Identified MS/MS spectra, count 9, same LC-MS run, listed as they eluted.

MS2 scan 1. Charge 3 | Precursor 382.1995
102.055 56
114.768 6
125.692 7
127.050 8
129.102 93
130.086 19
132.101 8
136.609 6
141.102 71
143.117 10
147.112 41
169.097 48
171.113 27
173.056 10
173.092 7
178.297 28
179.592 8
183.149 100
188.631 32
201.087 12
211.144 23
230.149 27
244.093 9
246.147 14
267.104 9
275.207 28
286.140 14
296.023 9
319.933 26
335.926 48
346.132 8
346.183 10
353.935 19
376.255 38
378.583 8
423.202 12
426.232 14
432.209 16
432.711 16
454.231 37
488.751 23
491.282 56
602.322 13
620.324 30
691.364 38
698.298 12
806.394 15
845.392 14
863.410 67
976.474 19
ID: APLGDAEDTKK
Assignment confidence: 99%
Intensity explained: 81% | Neutral mass: 1143.577 Da
Fragment annotation: 102.055 = imm(E); 129.102 = y1-H2O; 130.086 = y1-NH3; 141.102 = a2; 143.117 = int(LG-CO); 147.112 = y1; 169.097 = b2; 171.113 = int(LG); 173.056 = int(GD); 173.092 = int(AE-CO); 183.149 = int(PL-CO); 188.631 = y3(2+); 201.087 = int(AE); 211.144 = int(PL); 230.149 = int(TK); 244.093 = int(GDA); 246.147 = y4(2+); 275.207 = y2; 286.140 = int(LGD); 346.183 = y6(2+); 376.255 = y3; 423.202 = y8-H2O(2+); 426.232 = a5; 432.209 = y8(2+); 432.711 = y8(2+) 13C; 454.231 = b5; 488.751 = y9(2+); 491.282 = y4; 620.324 = y5; 691.364 = y6; 806.394 = y7; 845.392 = y8-H2O; 863.410 = y8

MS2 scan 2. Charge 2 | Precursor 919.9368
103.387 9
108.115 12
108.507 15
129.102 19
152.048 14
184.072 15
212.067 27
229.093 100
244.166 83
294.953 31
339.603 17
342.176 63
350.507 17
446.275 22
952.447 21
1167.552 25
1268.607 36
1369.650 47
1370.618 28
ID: NNLQTTSQSHSFSYPK
Assignment confidence: 90%
Intensity explained: 70% | Neutral mass: 1837.859 Da
Fragment annotation: 129.102 = y1-H2O; 212.067 = b2-NH3; 229.093 = b2; 244.166 = y2; 342.176 = b3; 952.447 = y8; 1167.552 = y10; 1268.607 = y11; 1369.650 = y12

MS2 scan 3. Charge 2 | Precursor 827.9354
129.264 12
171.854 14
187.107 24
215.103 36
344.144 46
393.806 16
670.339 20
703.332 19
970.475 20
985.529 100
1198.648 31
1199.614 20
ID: DVELNVPSSEKNPVK
Assignment confidence: 90%
Intensity explained: 72% | Neutral mass: 1653.856 Da
Fragment annotation: 187.107 = a2; 215.103 = b2; 344.144 = b3; 670.339 = b6; 985.529 = y9; 1198.648 = y11

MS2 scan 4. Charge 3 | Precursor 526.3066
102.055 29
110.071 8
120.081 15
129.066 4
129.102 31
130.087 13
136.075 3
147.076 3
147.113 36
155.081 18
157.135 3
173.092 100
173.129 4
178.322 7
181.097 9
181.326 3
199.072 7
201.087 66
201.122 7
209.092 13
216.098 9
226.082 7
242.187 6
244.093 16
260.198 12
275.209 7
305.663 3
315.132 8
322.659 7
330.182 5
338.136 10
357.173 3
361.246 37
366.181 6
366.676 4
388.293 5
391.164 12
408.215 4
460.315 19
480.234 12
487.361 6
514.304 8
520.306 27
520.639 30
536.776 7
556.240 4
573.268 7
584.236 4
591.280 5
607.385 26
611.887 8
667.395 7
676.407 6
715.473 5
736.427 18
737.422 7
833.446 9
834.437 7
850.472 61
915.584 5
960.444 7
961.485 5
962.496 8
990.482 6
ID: QPEAVHSLDIVLKK
Assignment confidence: 99%
Intensity explained: 34% | Neutral mass: 1575.898 Da
Fragment annotation: 102.055 = imm(E); 110.071 = imm(H); 129.102 = y1-H2O; 130.087 = y1-NH3; 147.113 = y1; 209.092 = b2-NH3; 275.209 = y2; 322.659 = b6-H2O(2+); 338.136 = b3-NH3; 366.181 = b7-H2O(2+); 366.676 = b7-NH3(2+); 388.293 = y3; 480.234 = b9-H2O(2+); 487.361 = y4; 520.306 = precursor-H2O(3+); 520.639 = precursor-NH3(3+); 536.776 = b10-H2O(2+); 611.887 = y11(2+); 667.395 = y12-H2O(2+); 676.407 = y12(2+); 715.473 = y6; 915.584 = y8; 960.444 = b9-NH3

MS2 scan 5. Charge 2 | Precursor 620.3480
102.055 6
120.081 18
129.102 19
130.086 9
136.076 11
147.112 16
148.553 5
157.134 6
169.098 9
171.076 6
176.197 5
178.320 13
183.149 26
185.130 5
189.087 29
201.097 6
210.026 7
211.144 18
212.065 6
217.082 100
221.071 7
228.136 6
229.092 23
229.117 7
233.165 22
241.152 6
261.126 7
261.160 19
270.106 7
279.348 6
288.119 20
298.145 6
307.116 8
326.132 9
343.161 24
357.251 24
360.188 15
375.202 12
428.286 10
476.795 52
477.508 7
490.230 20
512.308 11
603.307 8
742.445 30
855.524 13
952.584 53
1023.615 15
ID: SEAPINSLAPIK
Assignment confidence: 99%
Intensity explained: 63% | Neutral mass: 1238.681 Da
Fragment annotation: 102.055 = imm(E); 129.102 = y1-H2O; 130.086 = y1-NH3; 147.112 = y1; 157.134 = int(LA-CO); 169.098 = int(AP); 183.149 = int(PI-CO); 185.130 = int(LA); 189.087 = a2; 211.144 = int(PI); 217.082 = b2; 228.136 = int(IN); 270.106 = b3-H2O; 288.119 = b3; 357.251 = y3; 428.286 = y4; 476.795 = y9(2+); 512.308 = y10(2+); 742.445 = y7; 855.524 = y8; 952.584 = y9; 1023.615 = y10

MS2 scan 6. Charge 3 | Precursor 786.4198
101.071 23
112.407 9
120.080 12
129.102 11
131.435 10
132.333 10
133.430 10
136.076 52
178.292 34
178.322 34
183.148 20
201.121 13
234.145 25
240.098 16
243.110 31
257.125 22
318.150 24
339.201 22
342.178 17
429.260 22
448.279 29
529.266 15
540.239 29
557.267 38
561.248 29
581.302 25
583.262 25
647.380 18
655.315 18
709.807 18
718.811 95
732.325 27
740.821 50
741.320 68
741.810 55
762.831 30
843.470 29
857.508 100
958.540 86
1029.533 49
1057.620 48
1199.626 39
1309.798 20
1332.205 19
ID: VNQQSPIQQNYVTPLQATISK
Assignment confidence: 90%
Intensity explained: 42% | Neutral mass: 2356.238 Da
Fragment annotation: 101.071 = imm(Q); 129.102 = y1-H2O; 136.076 = imm(Y); 234.145 = y2; 339.201 = int(PIQ); 342.178 = b3; 429.260 = y8(2+); 448.279 = y4; 540.239 = b5-NH3; 557.267 = b5; 581.302 = int(PIQQN); 647.380 = y6; 843.470 = y15-H2O(2+); 857.508 = y8; 958.540 = y9; 1057.620 = y10

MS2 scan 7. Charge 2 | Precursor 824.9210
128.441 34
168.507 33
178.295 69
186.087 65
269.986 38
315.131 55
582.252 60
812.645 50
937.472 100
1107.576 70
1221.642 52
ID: QGELNGIAASLGAEYR
Assignment confidence: 90%
Intensity explained: 64% | Neutral mass: 1647.827 Da
Fragment annotation: 186.087 = b2; 315.131 = b3; 582.252 = b6-NH3; 937.472 = y9; 1107.576 = y11; 1221.642 = y12

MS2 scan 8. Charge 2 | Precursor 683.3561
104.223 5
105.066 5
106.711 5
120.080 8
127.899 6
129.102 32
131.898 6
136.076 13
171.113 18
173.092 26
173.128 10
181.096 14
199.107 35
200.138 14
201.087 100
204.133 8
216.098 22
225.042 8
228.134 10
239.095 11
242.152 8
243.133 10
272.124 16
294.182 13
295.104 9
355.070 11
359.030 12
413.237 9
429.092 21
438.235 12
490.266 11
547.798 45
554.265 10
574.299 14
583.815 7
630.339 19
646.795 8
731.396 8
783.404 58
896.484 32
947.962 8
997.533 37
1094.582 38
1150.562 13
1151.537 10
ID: AEAPTITPFSFGK
Assignment confidence: 99%
Intensity explained: 63% | Neutral mass: 1364.698 Da
Fragment annotation: 120.080 = imm(F); 129.102 = y1-H2O; 171.113 = int(PT-CO); 173.092 = a2; 181.096 = int(PT-H2O); 199.107 = int(PT); 201.087 = b2; 204.133 = y2; 272.124 = b3; 413.237 = int(PTIT); 438.235 = y4; 490.266 = y9-H2O(2+); 547.798 = y10(2+); 783.404 = y7; 896.484 = y8; 997.533 = y9; 1094.582 = y10

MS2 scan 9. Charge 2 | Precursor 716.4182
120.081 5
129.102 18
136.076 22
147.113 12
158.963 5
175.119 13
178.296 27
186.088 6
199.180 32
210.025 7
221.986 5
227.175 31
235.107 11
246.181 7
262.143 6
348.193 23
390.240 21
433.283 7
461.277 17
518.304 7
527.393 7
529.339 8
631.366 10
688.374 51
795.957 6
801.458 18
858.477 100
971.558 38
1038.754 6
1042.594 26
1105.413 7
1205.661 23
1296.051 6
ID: LLYALGLGQTNLR
Assignment confidence: 99%
Intensity explained: 74% | Neutral mass: 1430.822 Da
Fragment annotation: 136.076 = imm(Y); 175.119 = y1; 186.088 = int(GQ); 199.180 = a2; 227.175 = b2; 235.107 = int(YA); 348.193 = int(LYA); 390.240 = b3; 433.283 = a4; 461.277 = b4; 688.374 = y6; 801.458 = y7; 858.477 = y8; 971.558 = y9; 1042.594 = y10; 1205.661 = y11

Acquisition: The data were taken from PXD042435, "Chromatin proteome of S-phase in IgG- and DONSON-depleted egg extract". Species: Xenopus laevis. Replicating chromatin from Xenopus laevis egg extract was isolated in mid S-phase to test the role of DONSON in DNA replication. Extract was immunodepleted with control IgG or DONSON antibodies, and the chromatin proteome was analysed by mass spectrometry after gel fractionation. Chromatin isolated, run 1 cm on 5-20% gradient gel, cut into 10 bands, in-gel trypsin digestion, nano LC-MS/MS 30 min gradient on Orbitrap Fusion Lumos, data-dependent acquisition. Sample conditions: material: egg extract replicating chromatin; fraction: band 04. Cleaved with trypsin. The spectra were recorded on Orbitrap Fusion Lumos.